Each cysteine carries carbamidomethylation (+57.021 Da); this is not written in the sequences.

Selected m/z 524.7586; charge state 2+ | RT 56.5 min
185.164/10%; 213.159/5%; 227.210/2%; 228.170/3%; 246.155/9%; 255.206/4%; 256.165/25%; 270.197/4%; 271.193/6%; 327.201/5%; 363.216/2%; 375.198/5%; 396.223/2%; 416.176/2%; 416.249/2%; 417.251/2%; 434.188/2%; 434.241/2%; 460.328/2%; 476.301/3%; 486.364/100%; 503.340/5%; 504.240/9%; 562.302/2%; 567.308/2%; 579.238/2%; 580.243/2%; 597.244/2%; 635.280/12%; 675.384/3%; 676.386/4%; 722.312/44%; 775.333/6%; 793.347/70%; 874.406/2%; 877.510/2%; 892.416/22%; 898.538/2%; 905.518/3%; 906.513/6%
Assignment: (+43.01)-LVASMEEAR
Estimated confidence: 99%
Could also be: nothing close
Theoretical neutral mass: 1047.5019 Da; Matched intensity: 54%; Cleavages seen: 7 of 8; Taxon: Homo sapiens; Precursor neutral mass: 1047.503 Da; Residues whose order the peaks leave open: A8-R9
Peak annotations:
228.170  a2
246.155  y2
256.165  b2
327.201  b3
375.198  y3
396.223  b4-H2O
504.240  y4
635.280  y5
722.312  y6
775.333  y7-H2O
793.347  y7
892.416  y8

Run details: The sample material stems from Homo sapiens. Conditions of this sample: strain: BT-474; material: cultured breast cancer cells; extract: full proteome, hydrophilic strong anion exchange fractionation; fraction: 9. Proteolysis: trypsin. Precursors were fragmented using HCD.